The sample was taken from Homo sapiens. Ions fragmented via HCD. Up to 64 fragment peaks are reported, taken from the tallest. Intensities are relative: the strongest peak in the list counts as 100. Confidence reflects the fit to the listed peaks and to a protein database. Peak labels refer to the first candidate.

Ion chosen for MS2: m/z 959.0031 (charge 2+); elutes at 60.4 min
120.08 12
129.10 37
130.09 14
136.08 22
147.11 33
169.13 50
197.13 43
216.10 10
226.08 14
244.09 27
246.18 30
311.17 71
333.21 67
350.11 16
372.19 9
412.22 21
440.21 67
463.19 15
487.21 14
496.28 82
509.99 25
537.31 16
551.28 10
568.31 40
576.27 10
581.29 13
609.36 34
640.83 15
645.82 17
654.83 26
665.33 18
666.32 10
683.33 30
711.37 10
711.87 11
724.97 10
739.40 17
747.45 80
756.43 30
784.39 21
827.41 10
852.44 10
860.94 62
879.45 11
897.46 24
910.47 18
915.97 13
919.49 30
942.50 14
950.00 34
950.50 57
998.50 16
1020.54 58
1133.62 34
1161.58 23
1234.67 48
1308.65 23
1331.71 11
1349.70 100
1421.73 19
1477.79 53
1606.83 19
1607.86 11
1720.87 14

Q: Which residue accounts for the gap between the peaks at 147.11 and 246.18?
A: The gap is 99.07, which matches valine (V), residue mass 99.07.

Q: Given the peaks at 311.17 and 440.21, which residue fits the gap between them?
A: The step is 129.04; glutamate (E) has residue mass 129.04 and matches it.

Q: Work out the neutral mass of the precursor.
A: The neutral mass is 1915.992 Da, from (m/z − 1.00728) × 2.

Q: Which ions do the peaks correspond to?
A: {"y1 +K": 147.11, "y2 +V": 246.18, "y3 +S": 333.21, "y4 +Y": 496.28, "y5 +I": 609.36, "y6 +F": 756.43, "y7 +Y": 919.49, "y8 +T": 1020.54, "y9 +L": 1133.62, "y10 +T": 1234.67, "y11 +D": 1349.70, "y12 +K": 1477.79, "y12++": 739.40, "y13 +E": 1606.83, "y14 +N": 1720.87, "y14++": 860.94, "y15++ +V": 910.47, "b2 +PV": 197.13, "b3 +N": 311.17, "b4 +E": 440.21, "b5 +K": 568.31, "b6 +D": 683.33, "b7 +T": 784.39, "b8 +L": 897.46, "b10 +TY": 1161.58, "b10++": 581.29, "b11 +F": 1308.65, "b11++": 654.83, "b12 +I": 1421.73, "b12++": 711.37, "y1-H2O": 129.10, "y1-NH3": 130.09, "y14-NH3++": 852.44, "b5-NH3": 551.28, "b6-H2O": 665.33, "b6-NH3": 666.32, "b8-H2O": 879.45, "b11-H2O++": 645.82, "b14-H2O++": 827.41, "a2": 169.13, "precursor-H2O++": 950.00, "precursor-NH3++": 950.50, "NE-CO internal": 216.10, "NE-H2O internal": 226.08, "NE internal": 244.09, "NEK internal": 372.19, "imm F": 120.08, "imm Y": 136.08, "b12++ isotope": 711.87}

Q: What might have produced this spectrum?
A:
- PVNEKDTLTYFIYSVK (prob. 99%)

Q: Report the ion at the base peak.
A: Ion: y11. m/z: 1349.70. Corresponds to the last 11 residues (DTLTYFIYSVK), charge 1+.